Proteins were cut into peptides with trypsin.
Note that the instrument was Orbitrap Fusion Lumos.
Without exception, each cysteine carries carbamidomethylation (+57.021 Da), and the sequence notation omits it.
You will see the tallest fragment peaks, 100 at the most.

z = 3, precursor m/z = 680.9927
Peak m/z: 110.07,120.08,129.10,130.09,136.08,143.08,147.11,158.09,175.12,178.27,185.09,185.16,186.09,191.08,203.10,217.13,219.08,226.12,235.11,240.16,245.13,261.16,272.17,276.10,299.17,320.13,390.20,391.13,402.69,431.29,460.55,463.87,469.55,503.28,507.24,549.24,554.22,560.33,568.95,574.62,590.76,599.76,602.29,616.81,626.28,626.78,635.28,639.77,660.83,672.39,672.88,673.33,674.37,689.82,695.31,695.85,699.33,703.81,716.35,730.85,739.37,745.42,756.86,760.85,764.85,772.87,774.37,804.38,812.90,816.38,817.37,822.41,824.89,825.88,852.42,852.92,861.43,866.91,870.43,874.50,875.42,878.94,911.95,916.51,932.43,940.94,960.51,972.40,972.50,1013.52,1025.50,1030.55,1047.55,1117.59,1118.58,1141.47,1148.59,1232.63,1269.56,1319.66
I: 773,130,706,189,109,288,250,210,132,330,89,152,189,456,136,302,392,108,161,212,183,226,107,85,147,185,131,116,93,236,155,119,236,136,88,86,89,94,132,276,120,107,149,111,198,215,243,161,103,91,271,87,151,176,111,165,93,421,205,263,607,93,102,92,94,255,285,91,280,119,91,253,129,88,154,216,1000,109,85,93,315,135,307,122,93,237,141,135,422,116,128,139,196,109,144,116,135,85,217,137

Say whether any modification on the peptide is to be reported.
Nope.

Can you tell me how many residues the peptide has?
19 amino acid residues.

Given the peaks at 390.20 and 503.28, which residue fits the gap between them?
Here the gap is 113.08, a match for leucine or isoleucine (L/I) with its residue mass of 113.08.

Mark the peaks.
y1 +K 147.11
y2 +N 261.16
y3 +E 390.20
y4 +L 503.28
y6 +NK 745.42
y8 +SQ 960.51
y9 +S 1047.55
y10 +T 1148.59
y12 +GN 1319.66
y13++ +A 695.85
y14++ +S 739.37
y15++ +F 812.90
y16++ +P 861.43
y16+++ 574.62
y17++ +T 911.95
b2 +SM 219.08
b3 +T 320.13
y1-H2O 129.10
y1-NH3 130.09
y14-NH3++ 730.85
y16-H2O++ 852.42
y16-NH3++ 852.92
a2 191.08
F immonium 120.08

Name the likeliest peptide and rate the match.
{"SMTPFSAGNTSSQNKLENK": "99%"}